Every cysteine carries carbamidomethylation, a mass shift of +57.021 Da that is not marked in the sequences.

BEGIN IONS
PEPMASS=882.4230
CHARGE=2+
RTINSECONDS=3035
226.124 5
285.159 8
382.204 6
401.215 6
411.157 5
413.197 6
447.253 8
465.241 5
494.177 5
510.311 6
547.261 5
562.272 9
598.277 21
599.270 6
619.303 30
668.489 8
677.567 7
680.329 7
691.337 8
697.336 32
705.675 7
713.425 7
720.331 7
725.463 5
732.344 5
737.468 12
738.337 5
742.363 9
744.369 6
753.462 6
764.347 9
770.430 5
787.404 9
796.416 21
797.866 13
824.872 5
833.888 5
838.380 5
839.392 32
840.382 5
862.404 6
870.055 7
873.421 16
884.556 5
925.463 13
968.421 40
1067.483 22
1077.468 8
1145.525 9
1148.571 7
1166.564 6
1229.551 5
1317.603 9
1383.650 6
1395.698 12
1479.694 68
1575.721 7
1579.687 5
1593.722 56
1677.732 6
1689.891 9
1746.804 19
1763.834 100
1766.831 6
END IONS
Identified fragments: 447.253 [y4] | 562.272 [y5 +D] | 619.303 [y6 +G] | 839.392 [y8 +GY] | 968.421 [y9 +E] | 1067.483 [y10 +V] | 1166.564 [y11 +V] | 1479.694 [y14 +PTD] | 1593.722 [y15 +N] | 285.159 [b3 +VAN] | 382.204 [b4 +P] | 598.277 [b6 +TD] | 697.336 [b7 +V] | 796.416 [b8 +V] | 925.463 [b9 +E] | 1145.525 [b11 +GY] | 1317.603 [b13 +GD] | 764.347 [y7-H2O] | 1148.571 [y11-H2O] | 1575.721 [y15-H2O] | 465.241 [b5-H2O] | 680.329 [b7-NH3] | 873.421 [precursor-H2O++] | 1763.834 [precursor]
First choice: VANPTDVVEGYGDVSNK
ID confidence: very high, 99%
Monoisotopic mass: 1762.8374 Da
Neutral mass: 1762.831 Da
Residues whose order the peaks leave open: V1-A2, T5-D6, G10-Y11, V14-K17

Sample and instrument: Protein digestion was performed with trypsin. Tandem mass spectra were obtained on timsTOF Pro.